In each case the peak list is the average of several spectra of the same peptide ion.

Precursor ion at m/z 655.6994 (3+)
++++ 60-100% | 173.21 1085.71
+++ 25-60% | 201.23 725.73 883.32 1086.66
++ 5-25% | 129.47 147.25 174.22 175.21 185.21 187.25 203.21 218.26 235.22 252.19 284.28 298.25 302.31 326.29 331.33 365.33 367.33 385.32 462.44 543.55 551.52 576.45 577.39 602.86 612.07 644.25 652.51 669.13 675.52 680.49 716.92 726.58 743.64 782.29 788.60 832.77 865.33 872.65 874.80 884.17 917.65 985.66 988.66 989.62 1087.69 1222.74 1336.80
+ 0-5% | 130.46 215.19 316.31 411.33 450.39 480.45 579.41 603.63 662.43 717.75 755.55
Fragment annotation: 147.25 = y1+, 218.26 = y2+, 331.33 = y3+, 462.44 = y4+, 576.45 = y5+, 675.52 = y6+, 788.60 = y7+, 917.65 = y8+, 988.66 = y9+, 1085.71 = y10+, 543.55 = y10++, 1222.74 = y11+, 612.07 = y11++, 1336.80 = y12+, 669.13 = y12++, 725.73 = y13++, 782.29 = y14++, 832.77 = y15++, 883.32 = y16++, 201.23 = b2+, 302.31 = b3+, 874.80 = b16++, 284.28 = b3-H2O+, 385.32 = b4-H2O+, 480.45 = b9-H2O++, 173.21 = a2+, 989.62 = y9+ isotope, 1086.66 = y10+ isotope
Proposed peptide: SLTTIINHPAEIVNMLAK
Confidence: very high, 99%
Runners-up: none
Chemical formula: C87H149N23O26S
Calculated mass: 1964.0765 Da
Explained intensity: 67%
Stretches of unproven order: S1-L2

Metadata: Sample origin: Zea mays. Fragmentation | HCD. The fragment scans are low resolution (about ±0.5 m/z).